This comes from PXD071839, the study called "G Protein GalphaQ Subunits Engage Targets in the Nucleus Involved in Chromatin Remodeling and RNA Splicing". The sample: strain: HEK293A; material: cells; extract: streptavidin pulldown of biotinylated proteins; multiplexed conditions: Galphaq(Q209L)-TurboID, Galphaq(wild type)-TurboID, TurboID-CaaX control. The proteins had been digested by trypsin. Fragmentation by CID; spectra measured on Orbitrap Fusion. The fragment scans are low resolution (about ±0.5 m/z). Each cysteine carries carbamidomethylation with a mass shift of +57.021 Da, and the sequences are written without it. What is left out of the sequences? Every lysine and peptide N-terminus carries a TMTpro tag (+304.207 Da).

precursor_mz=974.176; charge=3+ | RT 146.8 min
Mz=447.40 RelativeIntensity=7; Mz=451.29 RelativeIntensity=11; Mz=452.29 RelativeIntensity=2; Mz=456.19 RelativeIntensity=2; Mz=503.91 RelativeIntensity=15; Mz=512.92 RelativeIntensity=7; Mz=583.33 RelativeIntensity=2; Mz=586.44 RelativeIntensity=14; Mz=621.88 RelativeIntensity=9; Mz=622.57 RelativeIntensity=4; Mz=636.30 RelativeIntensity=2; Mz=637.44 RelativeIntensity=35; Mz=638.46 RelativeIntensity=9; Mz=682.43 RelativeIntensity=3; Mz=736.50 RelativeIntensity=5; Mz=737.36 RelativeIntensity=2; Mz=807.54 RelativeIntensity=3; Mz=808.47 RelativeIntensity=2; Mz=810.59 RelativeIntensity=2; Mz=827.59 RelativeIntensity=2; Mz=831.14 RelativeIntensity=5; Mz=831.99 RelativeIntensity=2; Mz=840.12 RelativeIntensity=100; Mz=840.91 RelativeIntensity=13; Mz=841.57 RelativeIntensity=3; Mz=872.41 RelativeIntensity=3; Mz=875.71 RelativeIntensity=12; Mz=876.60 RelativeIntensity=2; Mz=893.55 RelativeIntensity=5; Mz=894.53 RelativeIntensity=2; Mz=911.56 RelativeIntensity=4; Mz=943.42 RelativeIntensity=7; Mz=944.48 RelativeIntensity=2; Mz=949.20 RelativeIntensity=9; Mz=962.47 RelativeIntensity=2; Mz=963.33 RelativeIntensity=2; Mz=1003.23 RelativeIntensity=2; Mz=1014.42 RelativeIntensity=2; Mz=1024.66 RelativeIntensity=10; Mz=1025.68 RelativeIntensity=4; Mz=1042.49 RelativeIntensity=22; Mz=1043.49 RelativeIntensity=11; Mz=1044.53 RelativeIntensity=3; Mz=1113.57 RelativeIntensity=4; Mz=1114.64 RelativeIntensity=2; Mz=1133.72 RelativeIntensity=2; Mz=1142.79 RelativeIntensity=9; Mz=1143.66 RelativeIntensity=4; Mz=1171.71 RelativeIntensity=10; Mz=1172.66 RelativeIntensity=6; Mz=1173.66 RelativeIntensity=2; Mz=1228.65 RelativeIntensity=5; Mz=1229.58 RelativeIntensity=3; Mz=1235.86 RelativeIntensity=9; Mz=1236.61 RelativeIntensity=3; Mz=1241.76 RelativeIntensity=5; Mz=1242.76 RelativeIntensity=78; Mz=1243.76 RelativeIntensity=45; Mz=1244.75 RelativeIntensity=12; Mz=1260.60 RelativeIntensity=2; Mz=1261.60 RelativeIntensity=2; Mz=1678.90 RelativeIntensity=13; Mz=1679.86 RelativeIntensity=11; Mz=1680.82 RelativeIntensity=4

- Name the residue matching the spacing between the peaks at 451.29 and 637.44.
  Gap 186.15: tryptophan (W), residue mass 186.08.

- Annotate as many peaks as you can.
  451.29 [y1] | 637.44 [y2] | 736.50 [y3] | 807.54 [y4] | 1678.90 [y12] | 840.12 [y12++] | 875.71 [y13++] | 949.20 [y14++] | 583.33 [b2] | 682.43 [b3] | 810.59 [b4] | 911.56 [b5] | 1024.66 [b6] | 1171.71 [b7] | 586.44 [b7++] | 1242.76 [b8] | 621.88 [b8++] | 1142.79 [b18++] | 1235.86 [b19++] | 831.14 [y12-H2O++] | 893.55 [b5-H2O] | 1133.72 [b18-H2O++] | 638.46 [y2 isotope] | 737.36 [y3 isotope] | 808.47 [y4 isotope] | 1025.68 [b6 isotope] | 1172.66 [b7 isotope] | 1243.76 [b8 isotope] | 1679.86 [y12 isotope]

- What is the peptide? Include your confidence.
  - FMVQTIFAPPNTSDMEAVWK | 99%

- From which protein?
  Vesicle-associated membrane protein-associated protein A (VAPA, Q9P0L0), residues 95 to 114.